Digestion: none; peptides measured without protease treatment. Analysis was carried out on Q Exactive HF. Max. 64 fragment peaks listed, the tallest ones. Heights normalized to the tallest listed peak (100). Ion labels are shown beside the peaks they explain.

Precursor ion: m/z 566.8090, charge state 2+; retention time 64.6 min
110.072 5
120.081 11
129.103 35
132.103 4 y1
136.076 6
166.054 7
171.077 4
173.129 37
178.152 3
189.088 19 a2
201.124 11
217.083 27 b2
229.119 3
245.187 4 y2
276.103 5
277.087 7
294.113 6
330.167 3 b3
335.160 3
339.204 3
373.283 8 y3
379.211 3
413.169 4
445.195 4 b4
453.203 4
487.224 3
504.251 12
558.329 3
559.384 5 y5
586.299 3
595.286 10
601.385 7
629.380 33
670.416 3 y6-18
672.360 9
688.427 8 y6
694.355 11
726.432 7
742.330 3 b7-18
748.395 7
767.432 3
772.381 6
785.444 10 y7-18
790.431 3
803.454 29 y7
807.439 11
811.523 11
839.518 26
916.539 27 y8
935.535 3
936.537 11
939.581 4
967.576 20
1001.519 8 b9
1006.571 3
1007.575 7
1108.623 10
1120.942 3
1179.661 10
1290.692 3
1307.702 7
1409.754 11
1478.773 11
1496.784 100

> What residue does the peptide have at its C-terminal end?
The residue is leucine or isoleucine (L/I).

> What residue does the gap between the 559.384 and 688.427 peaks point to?
Difference 129.043, in line with glutamate (E) (residue mass 129.043).

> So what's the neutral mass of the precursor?
The calculation (m/z − 1.00728) × 2 returns 1131.603 Da.

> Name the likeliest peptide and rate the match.
1. SEIDESVKLI [99%]
Probable second peptide in the scan: VRLPYPLQM[Oxidation]/2 at m/z 566.81, with y1 at 166.054; y2 at 294.113; y4 at 504.251; b5 at 629.380; b6 at 726.432; b7 at 839.518; b8 at 967.576